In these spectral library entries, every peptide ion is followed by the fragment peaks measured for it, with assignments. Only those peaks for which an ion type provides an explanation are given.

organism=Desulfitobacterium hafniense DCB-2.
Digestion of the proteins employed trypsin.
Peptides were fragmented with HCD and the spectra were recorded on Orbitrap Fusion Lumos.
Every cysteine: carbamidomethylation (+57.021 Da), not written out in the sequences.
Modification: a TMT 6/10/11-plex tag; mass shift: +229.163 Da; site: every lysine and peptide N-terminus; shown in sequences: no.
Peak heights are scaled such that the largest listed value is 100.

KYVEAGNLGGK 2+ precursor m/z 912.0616
230.1722	100	cleaved tag
376.2795	10	y1
433.3018	13	y2
490.3238	26	y3
559.4392	12	a1
587.4338	41	b1
603.4094	11	y4
717.4544	4	y5
722.5035	14	a2
750.4973	22	b2
774.4741	13	y6
821.5751	7	a3
845.5113	18	y7
849.5673	16	b3
950.6167	7	a4
974.5540	8	y8
978.6106	21	b4
1049.6483	10	b5
1073.6226	6	y9
1074.6276	8	y9 M+1
1106.6664	4	b6
1192.7196	4	a7
1193.7228	5	a7 M+1
1220.7135	16	b7
1236.6893	9	y10
Match probability: 99%

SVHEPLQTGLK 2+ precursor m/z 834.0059
110.0722	6	imm. H
183.1507	4	int(PL-CO)
211.1459	3	int(PL)
230.1721	48	cleaved tag
237.1366	5	int(VH)
239.1159	5	int(HE-CO)
249.1004	5	int(HE-H2O)
267.1111	11	int(HE)
289.2099	12	a1
317.2053	50	b1
339.2058	9	int(PLQ)
366.1805	5	int(VHE)
376.2795	30	y1
388.2796	29	a2
390.2200	3	b5++
398.2643	6	b2-H2O
416.2748	55	b2
489.3648	8	y2
525.3401	29	a3
546.3868	25	y3
553.3353	57	b3
647.4353	33	y4
654.3836	26	a4
682.3788	64	b4
757.4828	4	y5-H2O
758.4687	10	y5-NH3
775.4951	18	y5
779.4325	8	b5
825.0009	4	p-H2O++
864.5225	6	a6
888.5803	9	y6
892.5178	8	b6
967.6230	6	y7-H2O
968.6079	4	y7-NH3
985.6335	100	y7
992.5823	3	a7
1020.5771	9	b7
1096.6669	8	y8-H2O
1103.6149	3	b8-H2O
1114.6772	16	y8
1178.6483	3	b9
1251.7369	11	y9
1263.7374	3	a10
1291.7322	3	b10
Match probability: 99%

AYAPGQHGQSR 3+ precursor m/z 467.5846
101.0720	6	imm. Q
110.0724	48	imm. H
112.0881	3	imm. R-NH3
136.0771	9	imm. Y
155.0831	4	int(PG)
158.0940	7	y1-NH3
175.1207	21	y1
186.0892	5	int(GQ)
195.0896	7	int(HG)
230.1725	18	cleaved tag
245.1269	9	y2-NH3
262.1536	10	y2
273.2152	9	a1
283.1430	6	int(PGQ)
292.6515	19	y5++
301.2105	32	b1
323.1496	5	int(GQH)
348.1684	4	y6-NH3++
390.2135	6	y3
425.2061	5	y8-NH3++
429.2248	3	y4-H2O
430.2087	5	y4-NH3
433.7194	5	y8++
436.2805	15	a2
447.2354	70	y4
464.2757	78	b2
507.3183	20	a3
535.3135	100	b3
567.2686	5	y5-NH3
584.2955	34	y5
632.3675	3	b4
661.3940	5	a5
689.3887	25	b5
695.3284	8	y6-NH3
712.3549	5	y6
752.3501	9	y7-NH3
769.3766	16	y7
789.4531	10	a6
817.4485	13	b6
849.4038	4	y8-NH3
866.4299	10	y8
Match probability: 99%